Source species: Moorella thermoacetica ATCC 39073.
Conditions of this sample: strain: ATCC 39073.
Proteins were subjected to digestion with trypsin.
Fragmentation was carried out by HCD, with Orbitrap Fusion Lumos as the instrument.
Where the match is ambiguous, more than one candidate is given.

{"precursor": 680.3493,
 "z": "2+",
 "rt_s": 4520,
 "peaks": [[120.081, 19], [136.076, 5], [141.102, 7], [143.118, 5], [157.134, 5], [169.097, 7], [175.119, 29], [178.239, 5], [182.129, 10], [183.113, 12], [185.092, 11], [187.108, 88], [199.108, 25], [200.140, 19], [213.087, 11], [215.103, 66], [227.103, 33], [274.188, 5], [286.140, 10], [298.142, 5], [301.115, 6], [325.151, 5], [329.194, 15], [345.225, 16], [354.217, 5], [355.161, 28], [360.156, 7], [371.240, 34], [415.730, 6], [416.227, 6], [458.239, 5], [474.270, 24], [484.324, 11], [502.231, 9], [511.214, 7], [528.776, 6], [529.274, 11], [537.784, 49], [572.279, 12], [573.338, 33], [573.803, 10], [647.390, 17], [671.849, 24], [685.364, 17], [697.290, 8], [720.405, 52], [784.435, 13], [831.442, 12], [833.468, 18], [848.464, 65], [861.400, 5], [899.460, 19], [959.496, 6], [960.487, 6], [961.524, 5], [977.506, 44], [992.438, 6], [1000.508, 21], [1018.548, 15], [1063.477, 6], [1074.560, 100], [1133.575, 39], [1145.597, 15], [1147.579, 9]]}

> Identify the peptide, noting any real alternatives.
DVAPEQFVEAVR (99%)

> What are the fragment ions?
120.08 immonium F, 141.10 internal AP-CO, 169.10 internal AP, 175.12 y1, 187.11 a2, 199.11 internal PE-CO, 215.10 b2, 227.10 internal PE, 274.19 y2, 286.14 b3, 298.14 internal APE, 345.23 y3, 355.16 internal PEQ, 415.73 y7-H2O^2+, 416.23 y7-NH3^2+, 474.27 y4, 502.23 internal PEQF, 528.78 y9-H2O^2+, 529.27 y9-NH3^2+, 537.78 y9^2+, 573.34 y5, 720.41 y6, 831.44 y7-NH3, 848.46 y7, 959.50 y8-H2O, 960.49 y8-NH3, 977.51 y8, 1074.56 y9, 1145.60 y10
Apparently also in the isolation window: DPFTDVINEPGR/2 at m/z 680.33, with 213.09 b2, 329.19 y3, 360.16 b3, 458.24 y4, 572.28 y5, 685.36 y6, 784.44 y7, 899.46 y8, 1000.51 y9, 1147.58 y10